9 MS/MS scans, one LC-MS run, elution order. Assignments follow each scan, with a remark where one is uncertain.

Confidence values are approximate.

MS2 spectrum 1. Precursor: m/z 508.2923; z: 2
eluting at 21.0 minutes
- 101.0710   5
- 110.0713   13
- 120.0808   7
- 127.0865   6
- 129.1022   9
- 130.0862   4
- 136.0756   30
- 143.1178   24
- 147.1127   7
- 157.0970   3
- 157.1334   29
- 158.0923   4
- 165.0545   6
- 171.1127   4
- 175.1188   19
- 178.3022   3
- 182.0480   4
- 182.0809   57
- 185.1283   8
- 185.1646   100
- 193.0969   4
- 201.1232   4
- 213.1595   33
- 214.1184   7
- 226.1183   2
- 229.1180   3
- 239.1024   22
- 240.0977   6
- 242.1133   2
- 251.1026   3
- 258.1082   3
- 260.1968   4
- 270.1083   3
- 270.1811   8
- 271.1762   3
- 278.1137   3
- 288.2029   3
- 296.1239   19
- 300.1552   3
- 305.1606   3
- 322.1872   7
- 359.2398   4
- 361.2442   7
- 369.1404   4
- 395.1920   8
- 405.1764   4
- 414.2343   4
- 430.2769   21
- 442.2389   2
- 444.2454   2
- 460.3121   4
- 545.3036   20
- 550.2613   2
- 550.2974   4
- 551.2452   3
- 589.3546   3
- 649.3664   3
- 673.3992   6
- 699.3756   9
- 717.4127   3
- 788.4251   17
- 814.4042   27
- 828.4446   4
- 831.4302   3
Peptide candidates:
1. GIQQEVTLK: 0.90
Marked peaks: 101.0710 (imm(Q)), 129.1022 (y1-H2O), 130.0862 (y1-NH3), 143.1178 (a2), 147.1127 (y1), 171.1127 (b2), 260.1968 (y2), 271.1762 (a3), 361.2442 (y3), 414.2343 (y7-H2O²⁺), 460.3121 (y4), 589.3546 (y5), 717.4127 (y6), 828.4446 (y7-NH3)

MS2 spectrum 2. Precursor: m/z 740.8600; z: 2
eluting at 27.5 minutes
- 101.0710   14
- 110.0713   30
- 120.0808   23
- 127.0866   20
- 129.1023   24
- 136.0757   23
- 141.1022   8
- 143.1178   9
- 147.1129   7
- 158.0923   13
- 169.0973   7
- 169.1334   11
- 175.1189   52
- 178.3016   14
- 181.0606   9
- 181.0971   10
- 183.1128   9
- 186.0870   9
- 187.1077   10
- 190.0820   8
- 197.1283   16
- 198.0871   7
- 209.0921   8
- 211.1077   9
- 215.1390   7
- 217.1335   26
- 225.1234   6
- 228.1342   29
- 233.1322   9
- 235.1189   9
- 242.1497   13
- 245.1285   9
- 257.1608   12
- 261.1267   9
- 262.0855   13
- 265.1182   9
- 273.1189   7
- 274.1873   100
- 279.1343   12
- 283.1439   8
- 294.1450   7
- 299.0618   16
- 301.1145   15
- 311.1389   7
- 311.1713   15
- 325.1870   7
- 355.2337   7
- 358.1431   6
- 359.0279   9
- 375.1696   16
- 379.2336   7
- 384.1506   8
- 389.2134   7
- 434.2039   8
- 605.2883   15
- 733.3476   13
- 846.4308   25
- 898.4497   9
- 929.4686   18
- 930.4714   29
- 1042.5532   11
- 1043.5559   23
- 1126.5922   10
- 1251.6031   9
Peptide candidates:
1. LNM(ox)LM(ox)LQSEDVR: 0.99
Marked peaks: 101.0710 (imm(Q)), 158.0923 (y1-NH3), 175.1189 (y1), 211.1077 (b2-NH3), 228.1342 (b2), 257.1608 (y2-NH3), 274.1873 (y2), 311.1713 (b3-CH4SO), 358.1431 (b3-NH3), 375.1696 (b3), 389.2134 (y3), 605.2883 (y5), 733.3476 (y6), 846.4308 (y7), 929.4686 (y8-CH4SO), 1042.5532 (y9-CH4SO)

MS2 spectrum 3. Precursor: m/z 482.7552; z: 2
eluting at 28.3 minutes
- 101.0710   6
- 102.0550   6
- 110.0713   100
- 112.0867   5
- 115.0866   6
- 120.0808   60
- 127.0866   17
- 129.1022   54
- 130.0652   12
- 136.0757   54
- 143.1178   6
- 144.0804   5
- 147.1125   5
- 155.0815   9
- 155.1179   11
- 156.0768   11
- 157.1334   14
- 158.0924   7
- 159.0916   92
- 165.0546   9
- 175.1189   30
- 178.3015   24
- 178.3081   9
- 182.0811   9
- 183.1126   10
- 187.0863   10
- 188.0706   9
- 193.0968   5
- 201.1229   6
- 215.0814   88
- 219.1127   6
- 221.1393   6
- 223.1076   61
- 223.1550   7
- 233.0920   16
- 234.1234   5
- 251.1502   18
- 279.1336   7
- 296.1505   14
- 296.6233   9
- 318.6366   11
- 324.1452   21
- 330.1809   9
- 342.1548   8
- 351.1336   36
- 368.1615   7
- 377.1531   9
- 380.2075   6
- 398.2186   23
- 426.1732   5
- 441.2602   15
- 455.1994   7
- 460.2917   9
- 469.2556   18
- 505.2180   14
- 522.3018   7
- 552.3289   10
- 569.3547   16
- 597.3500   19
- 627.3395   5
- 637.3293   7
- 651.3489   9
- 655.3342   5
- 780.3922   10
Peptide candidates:
1. KAFLHWY: 0.80
Marked peaks: 110.0713 (imm(H)), 120.0808 (imm(F)), 136.0757 (imm(Y)), 159.0916 (imm(W)), 182.0811 (y1), 183.1126 (b2-NH3), 330.1809 (b3-NH3), 368.1615 (y2), 398.2186 (int. FLH), 460.2917 (b4), 469.2556 (int. AFLH), 505.2180 (y3), 569.3547 (a5), 597.3500 (b5)

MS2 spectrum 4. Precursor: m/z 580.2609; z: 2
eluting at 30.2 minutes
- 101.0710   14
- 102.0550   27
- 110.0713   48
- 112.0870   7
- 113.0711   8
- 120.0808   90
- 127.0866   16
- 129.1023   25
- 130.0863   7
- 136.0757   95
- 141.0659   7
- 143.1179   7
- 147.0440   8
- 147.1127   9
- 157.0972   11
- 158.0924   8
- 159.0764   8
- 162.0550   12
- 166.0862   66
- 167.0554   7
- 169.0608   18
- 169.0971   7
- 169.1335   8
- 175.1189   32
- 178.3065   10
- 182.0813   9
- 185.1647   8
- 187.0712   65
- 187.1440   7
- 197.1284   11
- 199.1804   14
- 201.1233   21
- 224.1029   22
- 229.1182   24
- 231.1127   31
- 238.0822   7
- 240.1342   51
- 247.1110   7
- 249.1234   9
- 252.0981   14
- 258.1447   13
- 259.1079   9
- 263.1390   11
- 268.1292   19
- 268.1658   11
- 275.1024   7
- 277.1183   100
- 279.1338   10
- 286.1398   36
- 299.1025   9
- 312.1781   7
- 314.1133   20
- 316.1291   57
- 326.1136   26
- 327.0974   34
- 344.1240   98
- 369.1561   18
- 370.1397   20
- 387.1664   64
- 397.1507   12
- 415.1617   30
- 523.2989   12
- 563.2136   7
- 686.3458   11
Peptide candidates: unassigned

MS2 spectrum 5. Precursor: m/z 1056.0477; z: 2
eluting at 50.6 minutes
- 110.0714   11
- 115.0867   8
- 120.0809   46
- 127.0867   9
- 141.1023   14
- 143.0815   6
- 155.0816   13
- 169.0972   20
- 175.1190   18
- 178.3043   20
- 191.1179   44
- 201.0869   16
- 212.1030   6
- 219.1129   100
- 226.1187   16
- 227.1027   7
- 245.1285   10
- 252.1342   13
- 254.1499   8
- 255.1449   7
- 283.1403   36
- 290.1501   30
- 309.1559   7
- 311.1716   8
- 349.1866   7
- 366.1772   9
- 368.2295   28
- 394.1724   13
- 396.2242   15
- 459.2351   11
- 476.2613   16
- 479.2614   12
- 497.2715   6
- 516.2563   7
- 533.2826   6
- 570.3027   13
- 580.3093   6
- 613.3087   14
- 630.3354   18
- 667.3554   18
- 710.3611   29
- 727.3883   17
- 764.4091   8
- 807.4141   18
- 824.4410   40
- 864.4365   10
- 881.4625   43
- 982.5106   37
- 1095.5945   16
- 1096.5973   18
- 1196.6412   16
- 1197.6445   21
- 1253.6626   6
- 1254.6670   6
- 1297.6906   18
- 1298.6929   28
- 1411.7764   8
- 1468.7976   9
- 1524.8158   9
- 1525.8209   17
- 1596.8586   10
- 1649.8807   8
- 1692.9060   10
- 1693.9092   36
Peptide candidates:
1. FAAEPAGGLTTLTGPPPGPGFR: 0.99
Marked peaks: 115.0867 (int. AA-CO), 120.0809 (imm(F)), 127.0867 (int. GP-CO), 141.1023 (int. PA-CO), 143.0815 (int. AA), 155.0816 (int. GP), 169.0972 (int. PA), 175.1190 (y1), 191.1179 (a2), 201.0869 (int. AE), 212.1030 (int. GPG), 219.1129 (b2), 226.1187 (int. PAG), 227.1027 (int. EP), 252.1342 (int. GPP), 283.1403 (int. PAGG), 290.1501 (b3), 309.1559 (int. PGPG), 349.1866 (int. GPPP), 396.2242 (int. PAGGL), 459.2351 (y4-NH3), 476.2613 (y4), 497.2715 (int. PAGGLT), 516.2563 (y5-NH3), 533.2826 (y5), 613.3087 (y6-NH3), 630.3354 (y6), 710.3611 (y7-NH3), 727.3883 (y7), 807.4141 (y8-NH3), 824.4410 (y8), 864.4365 (y9-NH3), 881.4625 (y9), 982.5106 (y10), 1095.5945 (y11), 1096.5973 (y11 13C), 1196.6412 (y12), 1197.6445 (y12 13C), 1297.6906 (y13), 1298.6929 (y13 13C), 1524.8158 (y16), 1692.9060 (y18)

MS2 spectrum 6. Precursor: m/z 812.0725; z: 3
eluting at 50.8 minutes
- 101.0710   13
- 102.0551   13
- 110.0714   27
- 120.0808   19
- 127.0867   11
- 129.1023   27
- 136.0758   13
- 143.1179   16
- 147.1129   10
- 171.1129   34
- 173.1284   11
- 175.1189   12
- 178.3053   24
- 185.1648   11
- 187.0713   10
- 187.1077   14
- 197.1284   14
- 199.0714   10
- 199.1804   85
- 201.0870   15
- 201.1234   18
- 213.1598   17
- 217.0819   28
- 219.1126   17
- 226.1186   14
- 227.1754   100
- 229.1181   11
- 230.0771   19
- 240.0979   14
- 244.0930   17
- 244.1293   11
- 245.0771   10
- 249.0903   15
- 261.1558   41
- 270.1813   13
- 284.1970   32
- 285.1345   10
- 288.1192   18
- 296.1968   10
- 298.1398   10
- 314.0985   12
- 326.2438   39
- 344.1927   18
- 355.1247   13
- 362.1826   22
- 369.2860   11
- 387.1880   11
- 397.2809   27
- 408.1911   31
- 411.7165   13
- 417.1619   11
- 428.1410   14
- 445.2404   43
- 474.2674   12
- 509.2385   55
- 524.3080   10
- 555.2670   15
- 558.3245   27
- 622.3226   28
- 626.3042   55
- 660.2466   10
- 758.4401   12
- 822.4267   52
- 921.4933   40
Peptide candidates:
1. LLVAVTDAEQDVNDESIITM(ox)NK: 0.90
Marked peaks: 101.0710 (imm(Q)), 102.0551 (imm(E)), 129.1023 (y1-H2O), 147.1129 (y1), 199.1804 (a2), 227.1754 (b2), 244.1293 (y2-NH3), 261.1558 (y2), 270.1813 (int. VAV), 284.1970 (int. LVA), 288.1192 (int. TDA), 326.2438 (b3), 344.1927 (y3-CH4SO), 369.2860 (a4), 387.1880 (int. AVTD), 397.2809 (b4), 408.1911 (y3), 417.1619 (int. TDAE), 445.2404 (y4-CH4SO), 509.2385 (y4), 558.3245 (y5-CH4SO), 622.3226 (y5), 758.4401 (y7-CH4SO)

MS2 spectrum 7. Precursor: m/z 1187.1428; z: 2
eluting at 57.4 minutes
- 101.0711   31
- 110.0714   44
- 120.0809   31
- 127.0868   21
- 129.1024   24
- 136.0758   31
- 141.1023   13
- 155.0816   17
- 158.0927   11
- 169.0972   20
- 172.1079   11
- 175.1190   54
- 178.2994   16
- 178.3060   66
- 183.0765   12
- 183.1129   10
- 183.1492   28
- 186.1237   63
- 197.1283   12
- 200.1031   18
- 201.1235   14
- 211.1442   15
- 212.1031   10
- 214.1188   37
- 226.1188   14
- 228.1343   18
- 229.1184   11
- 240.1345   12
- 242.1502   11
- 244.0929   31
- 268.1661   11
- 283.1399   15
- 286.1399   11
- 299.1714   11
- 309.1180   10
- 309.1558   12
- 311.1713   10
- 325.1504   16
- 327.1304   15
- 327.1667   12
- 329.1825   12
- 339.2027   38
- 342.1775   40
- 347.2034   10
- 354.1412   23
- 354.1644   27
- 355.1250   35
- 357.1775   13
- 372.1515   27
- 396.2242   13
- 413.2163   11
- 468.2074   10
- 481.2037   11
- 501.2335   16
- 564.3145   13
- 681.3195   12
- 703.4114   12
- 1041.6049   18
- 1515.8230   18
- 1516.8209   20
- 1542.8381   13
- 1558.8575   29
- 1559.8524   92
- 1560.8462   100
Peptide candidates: no confident match

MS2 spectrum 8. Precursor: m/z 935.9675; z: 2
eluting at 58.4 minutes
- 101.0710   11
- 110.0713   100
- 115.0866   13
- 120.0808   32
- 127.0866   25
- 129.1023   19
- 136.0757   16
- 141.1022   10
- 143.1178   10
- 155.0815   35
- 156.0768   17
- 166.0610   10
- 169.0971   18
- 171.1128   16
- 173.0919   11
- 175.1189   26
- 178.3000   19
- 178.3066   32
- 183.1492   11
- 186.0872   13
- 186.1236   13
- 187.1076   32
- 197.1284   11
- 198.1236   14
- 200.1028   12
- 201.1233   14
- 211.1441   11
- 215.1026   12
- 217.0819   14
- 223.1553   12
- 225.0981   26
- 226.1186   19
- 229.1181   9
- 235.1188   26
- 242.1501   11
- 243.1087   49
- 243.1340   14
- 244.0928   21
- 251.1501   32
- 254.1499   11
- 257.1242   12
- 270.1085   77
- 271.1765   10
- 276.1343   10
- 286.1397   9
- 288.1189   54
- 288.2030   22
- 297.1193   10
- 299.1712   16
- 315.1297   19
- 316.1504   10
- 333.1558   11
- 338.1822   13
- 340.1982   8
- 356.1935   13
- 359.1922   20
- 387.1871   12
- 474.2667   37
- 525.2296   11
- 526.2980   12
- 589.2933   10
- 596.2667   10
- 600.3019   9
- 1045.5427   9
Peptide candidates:
1. ATDVAQGINEAFQGILHS: 0.85
Marked peaks: 101.0710 (imm(Q)), 110.0713 (imm(H)), 120.0808 (imm(F)), 155.0815 (b2-H2O), 173.0919 (b2), 225.0981 (y2-H2O), 243.1087 (y2), 257.1242 (int. AQG), 270.1085 (b3-H2O), 286.1397 (int. DVA), 288.1189 (b3), 297.1193 (int. NEA-H2O), 299.1712 (int. VAQ), 315.1297 (int. NEA), 316.1504 (int. TDV), 333.1558 (int. FQG), 338.1822 (y3-H2O), 356.1935 (y3), 359.1922 (a4), 387.1871 (b4), 526.2980 (y5)

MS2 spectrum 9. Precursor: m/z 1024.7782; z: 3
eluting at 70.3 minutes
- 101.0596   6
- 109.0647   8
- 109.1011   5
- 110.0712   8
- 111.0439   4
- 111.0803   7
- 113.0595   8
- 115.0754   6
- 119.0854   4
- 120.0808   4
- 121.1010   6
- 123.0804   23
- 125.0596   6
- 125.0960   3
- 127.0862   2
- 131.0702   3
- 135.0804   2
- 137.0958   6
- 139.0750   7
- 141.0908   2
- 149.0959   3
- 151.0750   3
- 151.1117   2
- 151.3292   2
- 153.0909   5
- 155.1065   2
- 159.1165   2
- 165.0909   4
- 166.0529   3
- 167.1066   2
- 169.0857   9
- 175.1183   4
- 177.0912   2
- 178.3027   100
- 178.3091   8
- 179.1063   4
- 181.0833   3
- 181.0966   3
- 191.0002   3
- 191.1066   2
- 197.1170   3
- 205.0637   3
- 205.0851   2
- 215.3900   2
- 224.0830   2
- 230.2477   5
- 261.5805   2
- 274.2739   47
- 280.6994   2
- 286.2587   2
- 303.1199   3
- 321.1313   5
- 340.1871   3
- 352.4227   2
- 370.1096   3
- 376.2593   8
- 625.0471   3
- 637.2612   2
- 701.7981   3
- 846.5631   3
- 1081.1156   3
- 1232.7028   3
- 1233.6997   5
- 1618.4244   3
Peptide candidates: no peptide assigned

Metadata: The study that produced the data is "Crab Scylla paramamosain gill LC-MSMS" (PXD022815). The sample derives from Scylla paramamosain. Digestion enzyme: trypsin. Setup: Orbitrap Fusion Lumos, HCD.